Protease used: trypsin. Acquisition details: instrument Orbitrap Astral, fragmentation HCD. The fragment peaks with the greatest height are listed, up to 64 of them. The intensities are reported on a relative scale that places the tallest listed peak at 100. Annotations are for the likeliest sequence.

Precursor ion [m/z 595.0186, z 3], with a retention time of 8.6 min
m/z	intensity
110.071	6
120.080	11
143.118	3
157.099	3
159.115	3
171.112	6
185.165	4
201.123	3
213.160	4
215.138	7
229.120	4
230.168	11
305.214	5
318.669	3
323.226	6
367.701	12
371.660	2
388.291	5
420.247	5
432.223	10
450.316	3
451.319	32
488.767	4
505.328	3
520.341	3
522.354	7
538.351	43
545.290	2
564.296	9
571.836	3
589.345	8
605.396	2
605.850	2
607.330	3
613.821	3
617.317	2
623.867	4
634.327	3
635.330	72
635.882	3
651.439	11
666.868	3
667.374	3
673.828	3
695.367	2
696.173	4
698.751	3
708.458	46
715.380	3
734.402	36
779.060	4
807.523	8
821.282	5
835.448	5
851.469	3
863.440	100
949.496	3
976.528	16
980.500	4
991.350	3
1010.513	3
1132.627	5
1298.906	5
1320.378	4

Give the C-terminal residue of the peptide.
Lysine (K).

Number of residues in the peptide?
It contains 12 residues.

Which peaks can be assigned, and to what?
451.32 -> y1, 538.35 -> y2, 651.44 -> y3, 708.46 -> y4, 807.52 -> y5, 420.25 -> b1, 564.30 -> b3, 635.33 -> b4, 734.40 -> b5, 863.44 -> b6, 976.53 -> b7, 1132.63 -> b9, 520.34 -> y2-H2O, 617.32 -> b4-H2O, 835.45 -> a6, 589.35 -> p-NH3^3+, 143.12 -> int. AV-CO, 171.11 -> int. AV, 185.17 -> int. IV-CO, 201.12 -> int. LS, 213.16 -> int. IV, 229.12 -> int. VE, 305.21 -> cleaved tag

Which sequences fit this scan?
#1 (tmtpro)-DGSAVEIVGLSK(tmtpro): 99%

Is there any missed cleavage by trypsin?
None.

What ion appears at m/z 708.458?
m/z 708.458 is labelled y4, which refers to the last 4 residues (GLSK), charge 1+.

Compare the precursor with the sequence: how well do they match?
-2.5 ppm, based on a calculated m/z of 595.0201.